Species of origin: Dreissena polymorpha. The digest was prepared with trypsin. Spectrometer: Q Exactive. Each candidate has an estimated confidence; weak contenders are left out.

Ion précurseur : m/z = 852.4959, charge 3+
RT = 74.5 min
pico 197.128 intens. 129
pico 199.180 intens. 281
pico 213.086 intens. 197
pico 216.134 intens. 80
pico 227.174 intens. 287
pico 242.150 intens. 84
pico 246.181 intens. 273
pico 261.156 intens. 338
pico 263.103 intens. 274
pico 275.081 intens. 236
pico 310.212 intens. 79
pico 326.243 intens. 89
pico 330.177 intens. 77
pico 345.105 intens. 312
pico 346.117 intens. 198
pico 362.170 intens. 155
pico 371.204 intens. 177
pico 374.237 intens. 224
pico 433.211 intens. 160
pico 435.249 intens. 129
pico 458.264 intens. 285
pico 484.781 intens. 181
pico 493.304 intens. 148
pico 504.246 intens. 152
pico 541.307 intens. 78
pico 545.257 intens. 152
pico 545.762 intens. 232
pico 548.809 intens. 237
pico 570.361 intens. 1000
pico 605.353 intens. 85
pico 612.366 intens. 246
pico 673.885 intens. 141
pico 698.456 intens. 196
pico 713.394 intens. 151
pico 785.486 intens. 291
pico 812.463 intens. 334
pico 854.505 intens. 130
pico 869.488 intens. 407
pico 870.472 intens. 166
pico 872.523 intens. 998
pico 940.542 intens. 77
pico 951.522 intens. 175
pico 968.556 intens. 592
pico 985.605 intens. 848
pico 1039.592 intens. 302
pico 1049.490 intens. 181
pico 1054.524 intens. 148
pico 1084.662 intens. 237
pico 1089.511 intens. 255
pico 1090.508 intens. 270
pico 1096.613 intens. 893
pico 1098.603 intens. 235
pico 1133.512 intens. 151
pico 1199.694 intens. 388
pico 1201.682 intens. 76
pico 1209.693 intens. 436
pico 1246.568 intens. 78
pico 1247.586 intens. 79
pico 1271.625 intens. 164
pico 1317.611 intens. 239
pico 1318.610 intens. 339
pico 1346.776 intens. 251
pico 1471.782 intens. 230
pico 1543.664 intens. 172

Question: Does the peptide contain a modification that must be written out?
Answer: No reportable modification.

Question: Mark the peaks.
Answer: 261.156 y2 | 374.237 y3 | 570.361 y5 | 698.456 y6 | 785.486 y7 | 872.523 y8 | 985.605 y9 | 493.304 y9²⁺ | 1084.662 y10 | 1199.694 y11 | 1346.776 y12 | 673.885 y12²⁺ | 713.394 b6 | 812.463 b7 | 869.488 b8 | 435.249 b8²⁺ | 968.556 b9 | 484.781 b9²⁺ | 1039.592 b10 | 1096.613 b11 | 548.809 b11²⁺ | 1209.693 b12 | 605.353 b12²⁺ | 1471.782 b14 | 854.505 y8-H2O | 1098.603 y21-NH3²⁺ | 951.522 b9-NH3 | 197.128 internal PV | 216.134 internal SK | 242.150 internal AGL | 263.103 internal FD | 310.212 internal PVL | 362.170 internal FDV | 433.211 internal GLFD

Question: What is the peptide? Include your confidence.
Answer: KLTQQNVGVAGLFDVLSSKPVLNK
Match confidence: high
Runners-up: none close

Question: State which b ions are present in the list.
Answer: b6, b7, b8, b9, b10, b11, b12 and b14.

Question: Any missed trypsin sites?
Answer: Total missed: 1 (after K1).

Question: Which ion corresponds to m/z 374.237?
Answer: The annotation at m/z 374.237 is y3, which stands for the last 3 residues (LNK), charge 1+.